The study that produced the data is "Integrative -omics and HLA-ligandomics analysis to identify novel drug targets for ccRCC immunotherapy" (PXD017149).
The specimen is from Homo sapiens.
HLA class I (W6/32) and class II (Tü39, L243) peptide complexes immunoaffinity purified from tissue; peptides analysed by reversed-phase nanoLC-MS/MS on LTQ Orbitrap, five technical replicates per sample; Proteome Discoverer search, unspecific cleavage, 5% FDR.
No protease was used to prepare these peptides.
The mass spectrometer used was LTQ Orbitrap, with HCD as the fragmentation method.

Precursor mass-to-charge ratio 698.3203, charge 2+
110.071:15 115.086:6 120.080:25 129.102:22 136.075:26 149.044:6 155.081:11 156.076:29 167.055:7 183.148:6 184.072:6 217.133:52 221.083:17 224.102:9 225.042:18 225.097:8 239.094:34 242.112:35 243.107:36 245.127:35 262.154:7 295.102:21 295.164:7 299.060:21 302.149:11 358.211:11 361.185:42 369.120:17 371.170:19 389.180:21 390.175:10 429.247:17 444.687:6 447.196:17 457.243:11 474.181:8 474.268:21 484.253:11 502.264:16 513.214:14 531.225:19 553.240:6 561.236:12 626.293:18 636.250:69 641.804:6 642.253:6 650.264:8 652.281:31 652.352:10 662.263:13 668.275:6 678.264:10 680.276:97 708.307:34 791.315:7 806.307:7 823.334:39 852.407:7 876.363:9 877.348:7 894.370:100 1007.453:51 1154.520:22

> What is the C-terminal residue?
Histidine (H)

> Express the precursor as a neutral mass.
1394.626 Da, the result of (m/z minus 1.00728) times 2.

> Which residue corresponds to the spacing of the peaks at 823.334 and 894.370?
The separation is 71.036, consistent with alanine (A) at residue mass 71.037.

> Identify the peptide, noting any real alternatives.
- SGPFLADFNGFSH	0.99

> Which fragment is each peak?
110.071 (imm H), 120.080 (imm F), 155.081 (int(GP)), 156.076 (y1), 217.133 (int(PF-CO)), 224.102 (b3-H2O), 225.097 (y2-H2O), 242.112 (b3), 243.107 (y2), 245.127 (int(PF)), 302.149 (int(GPF)), 358.211 (int(PFL)), 361.185 (a4), 371.170 (b4-H2O), 389.180 (b4), 390.175 (y3), 429.247 (int(PFLA)), 447.196 (y4), 474.268 (a5), 484.253 (b5-H2O), 502.264 (b5), 561.236 (y5), 626.293 (y11^2), 708.307 (y6), 806.307 (y7-NH3), 823.334 (y7), 876.363 (y8-H2O), 877.348 (y8-NH3), 894.370 (y8), 1007.453 (y9), 1154.520 (y10)